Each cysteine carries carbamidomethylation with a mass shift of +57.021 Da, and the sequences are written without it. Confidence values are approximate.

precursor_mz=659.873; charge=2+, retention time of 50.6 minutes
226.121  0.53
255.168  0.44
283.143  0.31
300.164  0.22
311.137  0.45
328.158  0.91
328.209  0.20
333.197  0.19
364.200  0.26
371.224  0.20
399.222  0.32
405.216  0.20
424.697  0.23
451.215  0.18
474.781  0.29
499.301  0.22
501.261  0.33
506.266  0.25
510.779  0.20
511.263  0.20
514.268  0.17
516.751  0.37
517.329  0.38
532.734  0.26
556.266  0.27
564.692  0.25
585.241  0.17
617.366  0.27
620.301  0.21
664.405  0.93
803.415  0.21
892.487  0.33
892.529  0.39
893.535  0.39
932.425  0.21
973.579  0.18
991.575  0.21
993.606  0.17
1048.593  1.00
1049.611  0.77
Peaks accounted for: 517.33 is y5+ | 664.41 is y6+ | 991.58 is y9+ | 1048.59 is y10+ | 328.16 is b3+ | 556.27 is b5+ | 311.14 is b3-NH3+ | 300.16 is a3+ | 371.22 is internal SLGI | 399.22 is internal IGVE
Proposed peptide: (carb)-NIGVEVFSLGIK - 0.85
Calculated mass: 1317.7293 Da
Share of listed intensity explained: 37%
Backbone bonds with an ion: 5 of 11
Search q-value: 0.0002
Species: Ovis aries

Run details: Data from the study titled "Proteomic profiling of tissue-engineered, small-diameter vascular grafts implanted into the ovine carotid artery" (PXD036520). Sample from Ovis aries. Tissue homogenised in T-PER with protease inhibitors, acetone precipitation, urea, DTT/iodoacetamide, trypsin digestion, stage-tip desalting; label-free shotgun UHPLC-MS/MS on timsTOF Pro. Protein digestion was performed with trypsin. Source instrument: timsTOF Pro.